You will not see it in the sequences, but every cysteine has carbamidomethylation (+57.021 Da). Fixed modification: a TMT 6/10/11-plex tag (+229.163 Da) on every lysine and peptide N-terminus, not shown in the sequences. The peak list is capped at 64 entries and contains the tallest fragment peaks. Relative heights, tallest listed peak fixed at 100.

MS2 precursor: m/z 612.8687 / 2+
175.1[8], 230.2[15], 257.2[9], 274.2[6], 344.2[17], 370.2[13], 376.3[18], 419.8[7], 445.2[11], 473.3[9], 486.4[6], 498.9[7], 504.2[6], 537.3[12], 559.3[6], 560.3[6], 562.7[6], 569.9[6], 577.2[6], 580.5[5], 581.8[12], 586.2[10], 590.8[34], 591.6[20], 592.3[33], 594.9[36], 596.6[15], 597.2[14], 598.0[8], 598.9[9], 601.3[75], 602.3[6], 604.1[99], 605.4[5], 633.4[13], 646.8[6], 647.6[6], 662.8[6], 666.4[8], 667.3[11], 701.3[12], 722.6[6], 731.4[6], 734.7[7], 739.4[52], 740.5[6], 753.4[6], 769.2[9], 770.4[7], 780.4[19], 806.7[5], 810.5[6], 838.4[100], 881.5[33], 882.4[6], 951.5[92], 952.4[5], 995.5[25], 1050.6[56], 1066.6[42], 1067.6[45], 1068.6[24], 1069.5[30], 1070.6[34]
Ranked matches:
1) NTFFVLVR	confident
PTMs: only the fixed ones | Formula: C56[13C]4H94N13[15N]O13 | Calculated mass: 1223.7229 Da | Mass error: -0.1 ppm | Share of listed intensity explained: 48% | Species: Homo sapiens | Order not shown by the fragments: none
Peak labels:
175.1[8] <y(1)>, 230.2[15] <none>, 257.2[9] <y(2)-NH3>, 274.2[6] <y(2)>, 344.2[17] <b(1)>, 370.2[13] <y(3)-NH3>, 376.3[18] <none>, 419.8[7] <none>, 445.2[11] <b(2)>, 473.3[9] <none>, 486.4[6] <y(4)>, 498.9[7] <none>, 504.2[6] <none>, 537.3[12] <none>, 559.3[6] <none>, 560.3[6] <none>, 562.7[6] <none>, 569.9[6] <none>, 577.2[6] <none>, 580.5[5] <none>, 581.8[12] <none>, 586.2[10] <none>, 590.8[34] <none>, 591.6[20] <none>, 592.3[33] <b(3)>, 594.9[36] <none>, 596.6[15] <none>, 597.2[14] <none>, 598.0[8] <none>, 598.9[9] <none>, 601.3[75] <none>, 602.3[6] <none>, 604.1[99] <precursor-H2O^2>, 605.4[5] <none>, 633.4[13] <y(5)>, 646.8[6] <none>, 647.6[6] <none>, 662.8[6] <none>, 666.4[8] <none>, 667.3[11] <none>, 701.3[12] <none>, 722.6[6] <none>, 731.4[6] <none>, 734.7[7] <none>, 739.4[52] <b(4)>, 740.5[6] <b(4) isotope>, 753.4[6] <none>, 769.2[9] <none>, 770.4[7] <none>, 780.4[19] <y(6)>, 806.7[5] <none>, 810.5[6] <a(5)>, 838.4[100] <b(5)>, 881.5[33] <y(7)>, 882.4[6] <y(7) isotope>, 951.5[92] <b(6)>, 952.4[5] <b(6) isotope>, 995.5[25] <none>, 1050.6[56] <b(7)>, 1066.6[42] <none>, 1067.6[45] <none>, 1068.6[24] <none>, 1069.5[30] <none>, 1070.6[34] <none>

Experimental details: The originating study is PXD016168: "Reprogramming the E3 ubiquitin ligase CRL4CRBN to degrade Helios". The sample was taken from Homo sapiens. Sample details: run type: fraction series; strain: Jurkat; material: cells; health: T-cell acute lymphoblastic leukemia cell line; time: 4 hours; tmt channels: vehicle (DMSO) x3, ALV1 1 µM, ALV2 1 µM; fraction: 6. The peptides result from digestion with trypsin. Spectra were recorded on Orbitrap Fusion Lumos using CID fragmentation. Fragments were measured at unit resolution, so match them within 0.5 m/z.